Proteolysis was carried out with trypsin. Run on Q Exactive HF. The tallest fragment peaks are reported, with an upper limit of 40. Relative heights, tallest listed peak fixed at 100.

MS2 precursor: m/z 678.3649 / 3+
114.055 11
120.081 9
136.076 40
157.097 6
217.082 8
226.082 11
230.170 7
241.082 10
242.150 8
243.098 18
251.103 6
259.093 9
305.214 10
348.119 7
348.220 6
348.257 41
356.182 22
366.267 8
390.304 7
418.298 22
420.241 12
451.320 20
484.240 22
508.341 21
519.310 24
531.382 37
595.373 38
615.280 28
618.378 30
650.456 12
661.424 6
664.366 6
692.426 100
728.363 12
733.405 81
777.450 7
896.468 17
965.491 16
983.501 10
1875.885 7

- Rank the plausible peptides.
  (ac)-AELQMLLEEEIPSGK(tmtpro)
How sure: confident, 99%

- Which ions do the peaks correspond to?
  m/z 692.426: y4
m/z 595.373: y3
m/z 615.280: b5
m/z 356.182: b3
m/z 484.240: b4
m/z 508.341: y2
m/z 451.320: y1
m/z 243.098: b2
m/z 728.363: b6
m/z 114.055: b1
m/z 305.214: whole tag

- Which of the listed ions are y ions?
  y1, y2, y3 and y4.